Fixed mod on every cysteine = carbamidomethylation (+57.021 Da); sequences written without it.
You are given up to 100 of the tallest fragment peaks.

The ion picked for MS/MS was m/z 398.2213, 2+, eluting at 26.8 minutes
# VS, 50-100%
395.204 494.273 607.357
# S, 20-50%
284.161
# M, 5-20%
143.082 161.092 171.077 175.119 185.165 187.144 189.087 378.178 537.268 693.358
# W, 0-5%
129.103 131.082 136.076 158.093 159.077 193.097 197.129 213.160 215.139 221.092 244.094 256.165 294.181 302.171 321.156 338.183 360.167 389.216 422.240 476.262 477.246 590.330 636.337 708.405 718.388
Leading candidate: STIVGYR (prob. 0.99)
Elemental formula: C35H58N10O11 | Calculated mass: 794.4287 Da | Precursor error: -0.8 ppm | Share of listed intensity explained: 87% | Bond coverage: 6 of 6 | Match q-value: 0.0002 | Protein match: Hypothetical periplasmic protein (cbdbA1106, A0A916NZK7) | Stretches of unproven order: none
Ion assignments: Y immonium = 136.076, y1-NH3 = 158.093, a2 = 161.092, b2-H2O = 171.077, y1 = 175.119, internal IV-CO = 185.165, internal TI-CO = 187.144, b2 = 189.087, internal GY-CO = 193.097, internal TI-H2O = 197.129, internal IV = 213.160, internal TI = 215.139, internal GY = 221.092, b3-H2O = 284.161, b3 = 302.171, y2-NH3 = 321.156, y2 = 338.183, y3-NH3 = 378.178, precursor-H2O²⁺ = 389.216, y3 = 395.204, y4-H2O = 476.262, y4-NH3 = 477.246, y4 = 494.273, y5-NH3 = 590.330, y5 = 607.357, y6 = 708.405

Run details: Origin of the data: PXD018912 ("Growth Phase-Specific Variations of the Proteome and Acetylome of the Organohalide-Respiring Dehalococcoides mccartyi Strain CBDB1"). Species sampled: Dehalococcoides mccartyi CBDB1. Urea lysis with freeze/thaw and sonication, DTT/IAA, trypsin digestion, C18 desalting; acetyl-lysine peptides enriched with PTMScan antibody beads; nanoLC C18 100 min gradient, Orbitrap Fusion or Q Exactive HF, HCD data-dependent acquisition. Protease used: trypsin.